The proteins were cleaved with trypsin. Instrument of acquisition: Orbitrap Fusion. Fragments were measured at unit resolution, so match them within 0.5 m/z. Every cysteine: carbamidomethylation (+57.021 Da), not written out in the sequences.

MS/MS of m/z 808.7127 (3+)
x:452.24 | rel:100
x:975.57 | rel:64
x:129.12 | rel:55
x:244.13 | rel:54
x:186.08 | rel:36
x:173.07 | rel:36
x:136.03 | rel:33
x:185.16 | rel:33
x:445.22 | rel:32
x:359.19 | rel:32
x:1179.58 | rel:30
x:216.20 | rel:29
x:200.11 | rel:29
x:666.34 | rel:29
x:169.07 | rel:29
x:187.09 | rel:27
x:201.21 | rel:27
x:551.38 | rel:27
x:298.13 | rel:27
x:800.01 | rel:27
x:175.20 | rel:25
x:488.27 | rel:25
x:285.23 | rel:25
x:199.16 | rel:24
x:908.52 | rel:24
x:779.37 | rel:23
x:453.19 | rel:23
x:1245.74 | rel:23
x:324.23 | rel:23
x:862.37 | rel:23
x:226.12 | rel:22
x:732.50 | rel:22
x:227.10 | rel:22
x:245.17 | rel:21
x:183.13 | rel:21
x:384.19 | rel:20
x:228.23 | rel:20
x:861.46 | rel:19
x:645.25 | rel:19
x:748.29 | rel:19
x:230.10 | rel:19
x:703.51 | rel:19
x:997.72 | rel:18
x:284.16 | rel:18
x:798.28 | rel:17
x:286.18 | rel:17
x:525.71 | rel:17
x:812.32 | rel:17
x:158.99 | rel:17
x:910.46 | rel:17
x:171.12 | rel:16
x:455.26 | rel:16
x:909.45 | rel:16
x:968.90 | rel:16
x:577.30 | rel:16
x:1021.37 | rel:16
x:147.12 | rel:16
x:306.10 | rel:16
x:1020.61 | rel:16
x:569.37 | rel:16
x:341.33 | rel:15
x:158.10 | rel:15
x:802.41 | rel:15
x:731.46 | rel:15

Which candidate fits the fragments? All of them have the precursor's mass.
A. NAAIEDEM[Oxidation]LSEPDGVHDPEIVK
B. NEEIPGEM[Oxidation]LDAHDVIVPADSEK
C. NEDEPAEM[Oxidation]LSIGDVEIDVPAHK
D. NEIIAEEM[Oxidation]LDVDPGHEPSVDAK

The answer is NEDEPAEM[Oxidation]LSIGDVEIDVPAHK, option C.

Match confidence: 99%
Assignments: 129.12 is y1-18; 147.12 is y1; 216.20 is a2; 226.12 is b2-18; 244.13 is b2; 284.16 is y2; 359.19 is b3; 452.24 is y4; 453.19 is y4 13C; 488.27 is b4; 551.38 is y5; 666.34 is y6; 779.37 is y7; 908.52 is y8; 909.45 is y8 13C; 968.90 is y18^2+; 1179.58 is y11